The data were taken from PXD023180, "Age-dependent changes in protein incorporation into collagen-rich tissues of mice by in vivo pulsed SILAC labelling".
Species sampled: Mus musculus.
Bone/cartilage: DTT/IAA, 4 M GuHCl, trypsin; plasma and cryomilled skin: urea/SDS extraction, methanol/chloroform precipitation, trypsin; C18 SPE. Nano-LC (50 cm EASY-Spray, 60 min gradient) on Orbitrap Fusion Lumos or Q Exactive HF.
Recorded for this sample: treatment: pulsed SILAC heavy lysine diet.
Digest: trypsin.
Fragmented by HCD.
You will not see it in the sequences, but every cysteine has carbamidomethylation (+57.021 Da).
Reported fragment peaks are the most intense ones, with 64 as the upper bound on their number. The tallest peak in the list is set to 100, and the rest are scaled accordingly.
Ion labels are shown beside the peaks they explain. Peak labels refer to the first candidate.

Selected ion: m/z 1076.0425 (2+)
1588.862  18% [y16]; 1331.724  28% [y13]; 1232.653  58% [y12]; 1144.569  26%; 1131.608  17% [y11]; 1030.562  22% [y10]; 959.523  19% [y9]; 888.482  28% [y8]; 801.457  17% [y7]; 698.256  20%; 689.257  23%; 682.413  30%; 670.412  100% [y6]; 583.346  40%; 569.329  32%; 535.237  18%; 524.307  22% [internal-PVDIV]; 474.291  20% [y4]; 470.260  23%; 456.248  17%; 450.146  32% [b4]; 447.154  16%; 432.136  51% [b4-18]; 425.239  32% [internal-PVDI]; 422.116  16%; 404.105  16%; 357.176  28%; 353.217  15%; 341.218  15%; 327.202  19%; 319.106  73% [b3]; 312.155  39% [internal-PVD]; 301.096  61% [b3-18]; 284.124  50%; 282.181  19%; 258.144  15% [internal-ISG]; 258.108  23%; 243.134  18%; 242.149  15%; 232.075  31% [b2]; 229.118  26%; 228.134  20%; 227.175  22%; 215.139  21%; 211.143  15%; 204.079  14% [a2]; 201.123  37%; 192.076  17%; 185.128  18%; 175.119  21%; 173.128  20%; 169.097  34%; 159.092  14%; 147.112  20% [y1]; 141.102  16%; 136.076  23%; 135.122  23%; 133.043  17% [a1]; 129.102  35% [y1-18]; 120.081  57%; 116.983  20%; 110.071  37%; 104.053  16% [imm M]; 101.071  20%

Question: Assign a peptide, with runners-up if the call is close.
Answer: CASMISGLVTTAASMPVDIVK (prob. 0.99)

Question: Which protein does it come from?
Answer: Mitochondrial 2-oxoglutarate/malate carrier protein (Slc25a11, Q9CR62), residues 224 to 244.

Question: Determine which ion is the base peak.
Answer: The peak at m/z 670.412 comes from y6, that is, the last 6 residues (PVDIVK), charge 1+.

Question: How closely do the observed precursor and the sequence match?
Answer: Calculated m/z 1076.0465 implies an error of -3.8 ppm.